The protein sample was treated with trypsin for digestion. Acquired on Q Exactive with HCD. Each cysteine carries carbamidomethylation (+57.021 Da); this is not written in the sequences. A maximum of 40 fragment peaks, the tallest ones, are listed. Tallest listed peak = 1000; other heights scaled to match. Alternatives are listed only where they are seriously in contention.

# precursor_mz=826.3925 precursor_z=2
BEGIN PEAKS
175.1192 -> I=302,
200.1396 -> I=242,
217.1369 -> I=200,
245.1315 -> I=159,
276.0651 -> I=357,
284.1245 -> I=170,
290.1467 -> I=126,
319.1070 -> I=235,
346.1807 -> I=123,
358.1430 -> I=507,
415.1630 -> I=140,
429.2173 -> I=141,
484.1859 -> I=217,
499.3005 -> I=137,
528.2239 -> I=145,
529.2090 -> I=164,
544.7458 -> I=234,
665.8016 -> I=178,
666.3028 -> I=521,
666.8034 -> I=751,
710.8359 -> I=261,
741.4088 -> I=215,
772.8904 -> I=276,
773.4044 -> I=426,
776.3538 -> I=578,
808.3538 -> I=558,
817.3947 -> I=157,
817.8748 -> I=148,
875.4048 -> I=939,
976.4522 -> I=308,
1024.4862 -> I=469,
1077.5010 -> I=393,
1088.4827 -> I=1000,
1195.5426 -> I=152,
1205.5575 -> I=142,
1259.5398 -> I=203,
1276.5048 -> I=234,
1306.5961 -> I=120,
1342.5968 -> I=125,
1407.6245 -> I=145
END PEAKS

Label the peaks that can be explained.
[(175.1192, "y1 +R"), (290.1467, "y2 +N(deam)"), (875.4048, "y9"), (976.4522, "y10 +T"), (1077.5010, "y11 +T"), (1205.5575, "y12 +Q"), (1306.5961, "y13 +T"), (245.1315, "b2 +ML"), (346.1807, "b3 +T"), (429.2173, "b4-H2O"), (217.1369, "a2"), (817.3947, "parent-H2O^2"), (817.8748, "parent-NH3^2")]

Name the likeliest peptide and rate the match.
{"MLTTQTTPAGMSAAN(deam)R": 0.95}

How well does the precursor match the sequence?
The m/z should be 826.3925 in theory, so the error is -0.1 ppm.